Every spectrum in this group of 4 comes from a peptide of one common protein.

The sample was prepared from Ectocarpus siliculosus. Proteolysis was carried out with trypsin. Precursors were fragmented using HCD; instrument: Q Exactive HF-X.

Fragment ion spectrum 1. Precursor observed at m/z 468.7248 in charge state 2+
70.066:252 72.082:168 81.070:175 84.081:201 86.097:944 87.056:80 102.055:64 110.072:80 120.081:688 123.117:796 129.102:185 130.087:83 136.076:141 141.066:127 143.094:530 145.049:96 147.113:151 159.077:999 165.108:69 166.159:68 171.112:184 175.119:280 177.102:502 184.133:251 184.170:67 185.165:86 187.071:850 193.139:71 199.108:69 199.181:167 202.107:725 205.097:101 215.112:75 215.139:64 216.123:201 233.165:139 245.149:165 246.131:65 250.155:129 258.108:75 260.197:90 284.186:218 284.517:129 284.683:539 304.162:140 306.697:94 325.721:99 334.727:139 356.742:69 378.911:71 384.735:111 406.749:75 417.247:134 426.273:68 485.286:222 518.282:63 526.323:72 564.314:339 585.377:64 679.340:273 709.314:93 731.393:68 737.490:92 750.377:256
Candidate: DAADFIER
Match confidence: 99%
Marked peaks:
70.066 252 unassigned
72.082 168 unassigned
81.070 175 unassigned
84.081 201 unassigned
86.097 944 Imm-L/I
87.056 80 unassigned
102.055 64 Imm-E
110.072 80 unassigned
120.081 688 Imm-F
123.117 796 unassigned
129.102 185 unassigned
130.087 83 unassigned
136.076 141 unassigned
141.066 127 unassigned
143.094 530 unassigned
145.049 96 unassigned
147.113 151 unassigned
159.077 999 a2
165.108 69 unassigned
166.159 68 unassigned
171.112 184 unassigned
175.119 280 y1
177.102 502 unassigned
184.133 251 unassigned
184.170 67 unassigned
185.165 86 unassigned
187.071 850 b2
193.139 71 unassigned
199.108 69 unassigned
199.181 167 unassigned
202.107 725 unassigned
205.097 101 unassigned
215.112 75 unassigned
215.139 64 unassigned
216.123 201 unassigned
233.165 139 unassigned
245.149 165 unassigned
246.131 65 unassigned
250.155 129 unassigned
258.108 75 b3
260.197 90 unassigned
284.186 218 unassigned
284.517 129 unassigned
284.683 539 unassigned
304.162 140 y2
306.697 94 unassigned
325.721 99 unassigned
334.727 139 unassigned
356.742 69 unassigned
378.911 71 unassigned
384.735 111 unassigned
406.749 75 unassigned
417.247 134 y3
426.273 68 unassigned
485.286 222 unassigned
518.282 63 unassigned
526.323 72 unassigned
564.314 339 y4
585.377 64 unassigned
679.340 273 y5
709.314 93 unassigned
731.393 68 unassigned
737.490 92 unassigned
750.377 256 y6

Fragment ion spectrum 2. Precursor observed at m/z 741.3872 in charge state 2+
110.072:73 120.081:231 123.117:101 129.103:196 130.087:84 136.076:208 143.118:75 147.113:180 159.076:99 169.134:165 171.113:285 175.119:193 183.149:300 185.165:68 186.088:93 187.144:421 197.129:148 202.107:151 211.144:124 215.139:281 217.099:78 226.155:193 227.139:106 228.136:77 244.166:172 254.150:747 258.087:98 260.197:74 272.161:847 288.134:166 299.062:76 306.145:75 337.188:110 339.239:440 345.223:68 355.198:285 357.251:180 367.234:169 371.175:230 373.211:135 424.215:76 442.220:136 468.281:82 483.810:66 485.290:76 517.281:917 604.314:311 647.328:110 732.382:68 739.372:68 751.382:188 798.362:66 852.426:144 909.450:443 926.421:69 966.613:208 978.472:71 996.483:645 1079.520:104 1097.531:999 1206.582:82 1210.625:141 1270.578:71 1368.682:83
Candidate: IGTITSGTFSPC[Carbamidomethyl]LK
Match confidence: 99%
Marked peaks:
110.072 73 unassigned
120.081 231 Imm-F
123.117 101 unassigned
129.103 196 y1-H2O
130.087 84 y1-NH3
136.076 208 unassigned
143.118 75 a2
147.113 180 y1
159.076 99 internal-GT
169.134 165 unassigned
171.113 285 b2
175.119 193 unassigned
183.149 300 unassigned
185.165 68 unassigned
186.088 93 unassigned
187.144 421 internal-TI-CO
197.129 148 internal-TI-H2O
202.107 151 unassigned
211.144 124 unassigned
215.139 281 internal-TI
217.099 78 unassigned
226.155 193 unassigned
227.139 106 unassigned
228.136 77 unassigned
244.166 172 a3
254.150 747 b3-H2O
258.087 98 unassigned
260.197 74 y2
272.161 847 b3
288.134 166 internal-GTF-H2O
299.062 76 unassigned
306.145 75 internal-GTF
337.188 110 unassigned
339.239 440 unassigned
345.223 68 unassigned
355.198 285 unassigned
357.251 180 unassigned
367.234 169 b4-H2O
371.175 230 internal-PC[Carbamidomethyl]L
373.211 135 internal-GTIT
424.215 76 unassigned
442.220 136 unassigned
468.281 82 b5-H2O
483.810 66 unassigned
485.290 76 unassigned
517.281 917 y4
604.314 311 y5
647.328 110 y12-H2O^2+
732.382 68 p-H2O^2+
739.372 68 unassigned
751.382 188 y6
798.362 66 unassigned
852.426 144 y7
909.450 443 y8
926.421 69 unassigned
966.613 208 unassigned
978.472 71 y9-H2O
996.483 645 y9
1079.520 104 y10-H2O
1097.531 999 y10
1206.582 82 unassigned
1210.625 141 y11
1270.578 71 unassigned
1368.682 83 y13

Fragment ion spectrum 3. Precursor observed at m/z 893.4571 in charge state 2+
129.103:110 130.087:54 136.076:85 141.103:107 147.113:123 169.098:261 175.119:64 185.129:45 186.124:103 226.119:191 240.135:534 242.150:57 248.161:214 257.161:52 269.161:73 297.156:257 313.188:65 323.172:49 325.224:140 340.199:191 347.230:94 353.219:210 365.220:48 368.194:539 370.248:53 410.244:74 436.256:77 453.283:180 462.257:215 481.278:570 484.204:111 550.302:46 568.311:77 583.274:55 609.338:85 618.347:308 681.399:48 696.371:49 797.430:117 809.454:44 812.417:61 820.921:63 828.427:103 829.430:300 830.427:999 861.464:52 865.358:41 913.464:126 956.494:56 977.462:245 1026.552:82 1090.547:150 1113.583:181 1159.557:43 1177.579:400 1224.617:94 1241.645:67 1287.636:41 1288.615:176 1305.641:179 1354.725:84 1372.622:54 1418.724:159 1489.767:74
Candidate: GAPAALQSLM[Oxidation]PDGVDVTK
Match confidence: 99%
Marked peaks:
129.103 110 y1-H2O
130.087 54 y1-NH3
136.076 85 unassigned
141.103 107 internal-AP-CO
147.113 123 y1
169.098 261 internal-AP
175.119 64 unassigned
185.129 45 internal-AL
186.124 103 unassigned
226.119 191 b3
240.135 534 internal-APA
242.150 57 internal-LQ
248.161 214 y2
257.161 52 unassigned
269.161 73 a4
297.156 257 b4
313.188 65 internal-ALQ
323.172 49 unassigned
325.224 140 unassigned
340.199 191 a5
347.230 94 y3
353.219 210 internal-PAAL
365.220 48 unassigned
368.194 539 b5
370.248 53 unassigned
410.244 74 unassigned
436.256 77 unassigned
453.283 180 a6
462.257 215 y4
481.278 570 b6
484.204 111 internal-PDGVD
550.302 46 unassigned
568.311 77 internal-PAALQS
583.274 55 internal-PDGVDV
609.338 85 b7
618.347 308 y6
681.399 48 unassigned
696.371 49 b8
797.430 117 y16-CH4SO^2+
809.454 44 b9
812.417 61 y8-H2O
820.921 63 y16-NH3^2+
828.427 103 unassigned
829.430 300 y16^2+
830.427 999 y8
861.464 52 p-CH4SO^2+
865.358 41 unassigned
913.464 126 y9-CH4SO
956.494 56 b10
977.462 245 y9
1026.552 82 y10-CH4SO
1090.547 150 y10
1113.583 181 y11-CH4SO
1159.557 43 unassigned
1177.579 400 y11
1224.617 94 unassigned
1241.645 67 y12-CH4SO
1287.636 41 y12-H2O
1288.615 176 y12-NH3
1305.641 179 y12
1354.725 84 y13-CH4SO
1372.622 54 unassigned
1418.724 159 y13
1489.767 74 y14

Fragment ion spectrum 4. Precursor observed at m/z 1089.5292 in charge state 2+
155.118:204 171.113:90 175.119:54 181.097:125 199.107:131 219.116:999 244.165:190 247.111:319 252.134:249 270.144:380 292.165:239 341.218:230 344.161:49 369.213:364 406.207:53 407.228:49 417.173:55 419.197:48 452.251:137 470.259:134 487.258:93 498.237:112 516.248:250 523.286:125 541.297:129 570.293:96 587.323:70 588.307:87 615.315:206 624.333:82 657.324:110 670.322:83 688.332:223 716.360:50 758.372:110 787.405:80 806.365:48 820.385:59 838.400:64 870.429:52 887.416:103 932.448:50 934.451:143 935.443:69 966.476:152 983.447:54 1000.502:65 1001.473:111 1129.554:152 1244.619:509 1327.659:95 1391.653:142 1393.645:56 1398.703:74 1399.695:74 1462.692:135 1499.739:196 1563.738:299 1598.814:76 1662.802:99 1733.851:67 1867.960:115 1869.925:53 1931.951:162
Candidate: M[Oxidation]VPTAVTAM[Oxidation]PFLETSYYKP
Match confidence: 99%
Marked peaks:
155.118 204 unassigned
171.113 90 internal-AV
175.119 54 unassigned
181.097 125 internal-PT-H2O
199.107 131 internal-PT
219.116 999 a2
244.165 190 y2
247.111 319 b2
252.134 249 internal-PTA-H2O
270.144 380 internal-PTA
292.165 239 internal-YK
341.218 230 unassigned
344.161 49 b3
369.213 364 internal-VPTA
406.207 53 unassigned
407.228 49 y3
417.173 55 unassigned
419.197 48 internal-VTAM[Oxidation]
452.251 137 b5-CH4SO
470.259 134 internal-PTAVT
487.258 93 internal-PFLE
498.237 112 b5-H2O
516.248 250 b5
523.286 125 unassigned
541.297 129 internal-PTAVTA
570.293 96 y4
587.323 70 a6
588.307 87 internal-PFLET
615.315 206 b6
624.333 82 unassigned
657.324 110 y5
670.322 83 unassigned
688.332 223 unassigned
716.360 50 b7
758.372 110 y6
787.405 80 b8
806.365 48 unassigned
820.385 59 unassigned
838.400 64 unassigned
870.429 52 unassigned
887.416 103 y7
932.448 50 unassigned
934.451 143 unassigned
935.443 69 unassigned
966.476 152 y17^2+
983.447 54 unassigned
1000.502 65 y8
1001.473 111 unassigned
1129.554 152 y9-H2O
1244.619 509 y10
1327.659 95 y11-CH4SO
1391.653 142 y11
1393.645 56 unassigned
1398.703 74 unassigned
1399.695 74 unassigned
1462.692 135 y12
1499.739 196 y13-CH4SO
1563.738 299 y13
1598.814 76 y14-CH4SO
1662.802 99 y14
1733.851 67 y15
1867.960 115 unassigned
1869.925 53 unassigned
1931.951 162 y17

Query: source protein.
Aminomethyltransferase (Esi_0046_0033, D7G1U3).

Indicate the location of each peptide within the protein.
DAADFIER (105-112), GAPAALQSLMPDGVDVTK (195-212), IGTITSGTFSPCLK (361-374), MVPTAVTAMPFLETSYYKP (401-419).

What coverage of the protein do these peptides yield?
They account for 59 of the protein's 419 residues (14%).